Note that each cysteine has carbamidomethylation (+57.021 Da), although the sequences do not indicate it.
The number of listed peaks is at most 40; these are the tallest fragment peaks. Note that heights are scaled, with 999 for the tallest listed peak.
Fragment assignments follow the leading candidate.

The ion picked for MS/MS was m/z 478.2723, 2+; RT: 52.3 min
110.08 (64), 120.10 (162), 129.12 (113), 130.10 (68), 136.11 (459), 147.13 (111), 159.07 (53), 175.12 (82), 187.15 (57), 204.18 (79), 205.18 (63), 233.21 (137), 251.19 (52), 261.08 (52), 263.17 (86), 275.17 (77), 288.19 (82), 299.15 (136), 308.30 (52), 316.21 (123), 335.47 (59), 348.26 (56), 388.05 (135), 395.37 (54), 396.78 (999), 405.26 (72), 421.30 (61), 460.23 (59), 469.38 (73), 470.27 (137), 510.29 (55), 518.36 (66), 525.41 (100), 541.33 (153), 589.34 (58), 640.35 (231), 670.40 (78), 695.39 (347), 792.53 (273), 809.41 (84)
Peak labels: 110.08 imm H | 129.12 y1-H2O | 147.13 y1 | 187.15 y2-NH3 | 204.18 y2 | 233.21 a2 | 261.08 b2 | 263.17 y5 2+ | 275.17 y3 | 348.26 y7 2+ | 396.78 y8 2+ | 405.26 b8 2+ | 469.38 precursor-H2O 2+ | 525.41 y5 | 695.39 y7 | 792.53 y8 | 809.41 b8
Putative IDs: {"YPGLHLAGK": 0.99}
Formula: C45H70N12O11
Mass error: +1.4 ppm
Bonds covered: 6 of 8
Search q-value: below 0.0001
Residues whose order the peaks leave open: G3-L4, H5-L6

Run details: The protease here was trypsin. The spectra were recorded on Orbitrap Fusion Lumos. Fragment masses are of low resolution, good to about 0.5 m/z.